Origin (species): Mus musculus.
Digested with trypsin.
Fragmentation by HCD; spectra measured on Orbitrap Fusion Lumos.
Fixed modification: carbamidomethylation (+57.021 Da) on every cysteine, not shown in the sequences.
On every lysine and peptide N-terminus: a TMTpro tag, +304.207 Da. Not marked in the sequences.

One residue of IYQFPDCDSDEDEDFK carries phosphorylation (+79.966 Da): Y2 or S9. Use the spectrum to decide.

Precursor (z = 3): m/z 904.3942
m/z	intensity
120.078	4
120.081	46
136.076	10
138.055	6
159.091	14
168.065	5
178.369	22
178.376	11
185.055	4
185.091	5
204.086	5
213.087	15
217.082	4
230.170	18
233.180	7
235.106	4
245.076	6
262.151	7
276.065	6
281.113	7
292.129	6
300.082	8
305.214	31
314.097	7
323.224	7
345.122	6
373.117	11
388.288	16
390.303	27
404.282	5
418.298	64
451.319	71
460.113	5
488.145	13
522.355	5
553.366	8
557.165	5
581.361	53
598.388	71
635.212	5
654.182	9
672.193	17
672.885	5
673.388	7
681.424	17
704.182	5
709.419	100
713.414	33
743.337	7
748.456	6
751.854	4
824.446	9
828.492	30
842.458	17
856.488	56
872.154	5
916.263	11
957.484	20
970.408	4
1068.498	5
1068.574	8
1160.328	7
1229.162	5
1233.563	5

The site that agrees with b3 at 709.419, b4 at 856.488 and b6 at 1068.574 is S9 and not Y2. So it is S9: IYQFPDCDS[Phospho]DEDEDFK.

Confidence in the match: confident, 99%
Fragment annotation: y1 451.319; y2 598.388; y3 713.414; y4 842.458; y5 957.484; b1 418.298; b2 581.361; b3 709.419; b4 856.488; b6 1068.574; y4-18 824.446; a1 390.303; a2 553.366; a3 681.424; a4 828.492; int. PD-28 185.091; int. PD 213.087; int. DE-28 217.082; int. DE 245.076; int. DC 276.065; int. YQ 292.129; int. PDC 373.117; int. PDCD 488.145; imm. F 120.081; imm. Y 136.076; tag ion 305.214